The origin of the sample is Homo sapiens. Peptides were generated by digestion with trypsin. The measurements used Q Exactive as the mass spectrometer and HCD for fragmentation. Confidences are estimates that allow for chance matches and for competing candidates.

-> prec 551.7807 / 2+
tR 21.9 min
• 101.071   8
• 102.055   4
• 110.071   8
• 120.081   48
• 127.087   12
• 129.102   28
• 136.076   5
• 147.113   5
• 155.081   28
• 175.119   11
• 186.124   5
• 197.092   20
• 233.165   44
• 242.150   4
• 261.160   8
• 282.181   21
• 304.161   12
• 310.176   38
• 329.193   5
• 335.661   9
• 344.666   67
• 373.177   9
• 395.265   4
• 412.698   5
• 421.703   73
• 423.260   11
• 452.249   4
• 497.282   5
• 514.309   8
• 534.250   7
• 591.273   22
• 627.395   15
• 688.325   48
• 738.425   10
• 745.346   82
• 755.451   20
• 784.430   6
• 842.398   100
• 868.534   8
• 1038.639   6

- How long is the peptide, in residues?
  Residue count: 10.

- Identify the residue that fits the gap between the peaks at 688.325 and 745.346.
  The match is glycine (G): gap 57.021, residue mass 57.021.

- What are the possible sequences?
  FLPGPGTEER (0.99)

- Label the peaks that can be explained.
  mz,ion
842.398,y8
745.346,y7
421.703,y8(2+)
344.666,y6(2+)
688.325,y6
120.081,Imm-F
233.165,a2
155.081,int(PG)
591.273,y5
304.161,y2
127.087,int(PG-28)
175.119,y1
373.177,y7(2+)
335.661,y6-18(2+)
261.160,b2
534.250,y4
412.698,y8-18(2+)
102.055,Imm-E
Probably mixed in: GKNNTVGLIQLNRPK/3 at m/z 551.33, with y1 147.113, b2 186.124, y4 514.309, y5 627.395, y6 755.451, b8 784.430, y7 868.534, y9 1038.639